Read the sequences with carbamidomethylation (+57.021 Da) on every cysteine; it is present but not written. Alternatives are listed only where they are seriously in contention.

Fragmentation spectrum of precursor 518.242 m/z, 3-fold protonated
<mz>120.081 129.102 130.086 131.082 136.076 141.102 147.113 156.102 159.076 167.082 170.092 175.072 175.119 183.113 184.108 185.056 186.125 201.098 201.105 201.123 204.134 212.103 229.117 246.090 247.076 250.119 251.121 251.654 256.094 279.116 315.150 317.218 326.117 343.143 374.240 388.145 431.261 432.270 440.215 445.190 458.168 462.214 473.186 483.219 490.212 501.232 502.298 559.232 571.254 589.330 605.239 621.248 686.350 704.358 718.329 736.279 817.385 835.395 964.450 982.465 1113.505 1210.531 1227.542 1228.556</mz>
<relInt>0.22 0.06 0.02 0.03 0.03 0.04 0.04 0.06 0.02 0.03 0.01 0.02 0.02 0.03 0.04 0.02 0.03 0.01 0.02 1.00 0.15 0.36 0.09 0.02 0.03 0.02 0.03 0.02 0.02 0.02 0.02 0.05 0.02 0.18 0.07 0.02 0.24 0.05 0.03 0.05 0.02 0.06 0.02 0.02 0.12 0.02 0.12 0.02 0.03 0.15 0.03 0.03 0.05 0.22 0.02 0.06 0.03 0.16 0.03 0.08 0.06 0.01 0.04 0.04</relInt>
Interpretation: DIPNMFMDSAGGLGK, confident
Modifications: none
Theoretical neutral mass: 1551.7062 Da
Share of listed intensity explained: 85%
Protein match: Erlin-2 (Erlin2, Q8BFZ9)
Position in protein: 300-314
Measured neutral mass: 1551.704 Da
Residues whose order the peaks leave open: D1-I2
Annotation: a2 201.12; internal PN 212.10; y5 431.26; y8 704.36; Imm-F 120.08; internal PNM 343.14; y9 835.40; y2 204.13; y7 589.33; internal PNMF 490.21; y6 502.30; b2 229.12; y10 982.47; y4 374.24; y11 1113.51; internal PNMFMD 736.28; y1-H2O 129.10; y3 317.22; y8-H2O 686.35; y1 147.11; y12 1227.54; internal PN-CO 184.11; b5 571.25; y2-H2O 186.13; internal PNMFM 621.25; internal MD 247.08; y9-H2O 817.39; b4 440.22; internal MF-CO 251.12; internal SA-CO 131.08; y10-H2O 964.45; y1-NH3 130.09; b6 718.33; internal MF 279.12; y6++ 251.65; internal NM 246.09; internal SA 159.08; y10-NH3++ 483.22; y12-NH3 1210.53

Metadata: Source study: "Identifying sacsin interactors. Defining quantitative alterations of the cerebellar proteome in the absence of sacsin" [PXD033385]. Species listed for the study: Homo sapiens and Mus musculus. Sample conditions: strain: C57BL/6; material: cerebellum; genotype: wild type; extract: whole tissue lysate (8 M urea); method: Orbitrap Exploris 480. Enzyme used for proteolysis: trypsin. The peptide ions were fragmented by HCD.